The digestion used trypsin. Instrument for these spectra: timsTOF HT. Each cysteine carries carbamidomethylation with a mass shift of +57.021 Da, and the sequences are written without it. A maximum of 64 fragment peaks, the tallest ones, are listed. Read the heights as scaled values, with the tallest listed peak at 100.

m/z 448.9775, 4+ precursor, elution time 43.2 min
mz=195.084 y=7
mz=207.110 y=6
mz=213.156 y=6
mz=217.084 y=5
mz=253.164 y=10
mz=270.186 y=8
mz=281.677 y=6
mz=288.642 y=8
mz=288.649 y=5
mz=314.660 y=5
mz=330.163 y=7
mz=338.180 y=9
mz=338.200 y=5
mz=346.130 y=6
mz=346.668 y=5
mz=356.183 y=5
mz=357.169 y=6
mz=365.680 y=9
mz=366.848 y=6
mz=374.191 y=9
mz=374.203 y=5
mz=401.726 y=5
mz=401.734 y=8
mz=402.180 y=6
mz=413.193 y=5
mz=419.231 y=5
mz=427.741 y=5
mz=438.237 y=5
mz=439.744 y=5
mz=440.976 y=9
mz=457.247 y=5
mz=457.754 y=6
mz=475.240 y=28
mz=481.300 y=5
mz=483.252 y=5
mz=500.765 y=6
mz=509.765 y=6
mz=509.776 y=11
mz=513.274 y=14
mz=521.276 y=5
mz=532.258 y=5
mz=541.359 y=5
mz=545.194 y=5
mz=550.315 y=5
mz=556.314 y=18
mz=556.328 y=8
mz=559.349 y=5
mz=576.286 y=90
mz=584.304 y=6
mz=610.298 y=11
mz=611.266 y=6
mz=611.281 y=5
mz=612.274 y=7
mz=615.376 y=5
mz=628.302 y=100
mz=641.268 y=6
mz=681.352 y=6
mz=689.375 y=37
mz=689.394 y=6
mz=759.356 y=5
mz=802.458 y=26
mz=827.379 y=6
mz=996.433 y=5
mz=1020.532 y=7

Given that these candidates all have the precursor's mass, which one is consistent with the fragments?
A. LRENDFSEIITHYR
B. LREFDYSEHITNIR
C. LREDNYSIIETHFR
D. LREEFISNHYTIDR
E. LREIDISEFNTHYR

It is A, LRENDFSEIITHYR. How many b and y ions does each candidate match? 11 for A, 0 for B, 2 for C, 2 for D and 4 for E.

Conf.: high, 99%
Interpreted peaks: {"338.18": "y2", "475.24": "y3", "576.29": "y4", "288.65": "y4^2", "689.38": "y5", "802.46": "y6", "401.73": "y6^2", "509.77": "y8^2", "513.27": "b4", "628.30": "b5", "314.66": "b5^2", "457.25": "y7-H2O^2", "500.77": "y8-H2O^2", "253.16": "b2-NH3", "610.30": "b5-H2O", "611.28": "b5-NH3", "330.16": "int(SEI)"}